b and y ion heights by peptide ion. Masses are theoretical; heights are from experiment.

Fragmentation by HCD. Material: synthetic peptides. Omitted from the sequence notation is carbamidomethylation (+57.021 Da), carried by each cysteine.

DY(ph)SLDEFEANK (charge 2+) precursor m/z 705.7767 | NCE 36
147.113|0.210 (y(1)) / 261.156|0.390 (y(2)) / 332.193|0.460 (y(3)) / 359.064|1.000 (b(2)) / 446.096|0.530 (b(3)) /
461.235|0.250 (y(4)) / 559.180|0.030 (b(4)) / 608.304|0.320 (y(5)) / 674.207|0.020 (b(5)) / 737.346|0.230 (y(6)) /
852.373|0.460 (y(7)) / 965.457|0.160 (y(8)) / 1052.490|0.290 (y(9))

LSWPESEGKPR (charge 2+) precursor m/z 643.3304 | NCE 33
175.119|0.020 (y(1)) / 201.123|0.030 (b(2)) / 272.172|0.070 (y(2)) / 450.233|0.490 (y(8)++) / 457.288|0.070 (y(4)) /
543.272|0.170 (y(9)++) / 586.331|0.030 (y(5)) / 586.788|0.030 (y(10)++) / 673.363|0.200 (y(6)) / 802.405|0.110 (y(7)) /
899.458|1.000 (y(8)) / 1085.537|0.040 (y(9)) / 1172.569|0.030 (y(10))

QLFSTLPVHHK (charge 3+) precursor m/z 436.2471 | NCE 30
147.113|0.050 (y(1)) / 242.150|0.070 (b(2)) / 284.172|0.210 (y(2)) / 309.180|0.380 (y(5)++) / 365.722|0.080 (y(6)++) /
389.218|0.050 (b(3)) / 416.245|0.040 (y(7)++) / 421.231|0.260 (y(3)) / 459.761|0.130 (y(8)++) / 520.299|0.100 (y(4)) /
533.296|0.050 (y(9)++) / 577.298|0.020 (b(5)) / 617.352|1.000 (y(5)) / 730.436|0.080 (y(6)) / 831.484|0.050 (y(7)) /
918.516|0.040 (y(8))

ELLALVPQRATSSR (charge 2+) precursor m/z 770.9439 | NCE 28
175.119|0.417 (y(1)) / 243.134|0.306 (b(2)) / 356.218|0.278 (b(3)) / 427.255|0.472 (b(4)) / 450.231|0.056 (y(4)) /
451.744|0.222 (y(8)++) / 501.278|0.056 (y(9)++) / 521.268|0.083 (y(5)) / 540.339|0.472 (b(5)) / 557.820|0.056 (y(10)++) /
593.339|0.167 (y(11)++) / 639.408|0.250 (b(6)) / 649.881|0.083 (y(12)++) / 706.423|1.000 (y(13)++) / 902.480|0.389 (y(8)) /
1001.549|0.056 (y(9)) / 1366.769|0.194 (b(13))